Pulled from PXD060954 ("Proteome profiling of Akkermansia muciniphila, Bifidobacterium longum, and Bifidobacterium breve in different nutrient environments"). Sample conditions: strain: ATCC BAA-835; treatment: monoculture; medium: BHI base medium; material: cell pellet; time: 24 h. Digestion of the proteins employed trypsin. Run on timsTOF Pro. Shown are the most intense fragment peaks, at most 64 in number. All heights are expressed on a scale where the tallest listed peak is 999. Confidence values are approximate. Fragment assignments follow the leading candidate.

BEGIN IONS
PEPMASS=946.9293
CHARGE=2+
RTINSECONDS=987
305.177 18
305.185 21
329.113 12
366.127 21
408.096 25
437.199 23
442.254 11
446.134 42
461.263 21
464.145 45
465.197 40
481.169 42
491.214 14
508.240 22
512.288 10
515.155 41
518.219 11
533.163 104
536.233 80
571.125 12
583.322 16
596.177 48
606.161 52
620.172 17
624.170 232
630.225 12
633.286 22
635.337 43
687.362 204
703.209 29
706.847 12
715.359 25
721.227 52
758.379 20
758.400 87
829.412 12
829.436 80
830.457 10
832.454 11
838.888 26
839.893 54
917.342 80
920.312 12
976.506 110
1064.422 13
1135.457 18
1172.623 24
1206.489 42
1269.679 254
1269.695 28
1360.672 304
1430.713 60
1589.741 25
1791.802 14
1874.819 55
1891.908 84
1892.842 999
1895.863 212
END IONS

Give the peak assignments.
305.19 is y3; 408.10 is int(SC[Carbamidomethyl]C[Carbamidomethyl]); 446.13 is b4-H2O; 461.26 is y5; 464.15 is b4; 512.29 is int(PPVFA); 583.32 is int(PPVFAA); 596.18 is a5; 606.16 is b5-H2O; 624.17 is b5; 635.34 is y13 2+; 687.36 is y7; 703.21 is b6-H2O; 706.85 is y14-NH3 2+; 715.36 is y14 2+; 721.23 is b6; 758.40 is y8; 829.44 is y9; 838.89 is y16 2+; 917.34 is b8; 976.51 is y10; 1064.42 is b9; 1135.46 is b10; 1172.62 is y12; 1206.49 is b11; 1269.68 is y13; 1589.74 is y15; 1791.80 is y17; 1892.84 is prec

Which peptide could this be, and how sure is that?
TDSC[Carbamidomethyl]C[Carbamidomethyl]PPVFAAPEGVTGK
ID confidence: 0.99
Other candidates: none

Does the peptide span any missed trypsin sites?
Zero missed sites.

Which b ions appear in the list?
b4, b5, b6, b8, b9, b10 and b11.

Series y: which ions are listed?
y3, y5, y7, y8, y9, y10, y12, y13, y14, y15, y16 and y17.

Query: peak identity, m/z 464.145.
The peak at m/z 464.145 belongs to b4, i.e. the first 4 residues (TDSC), charge 1+.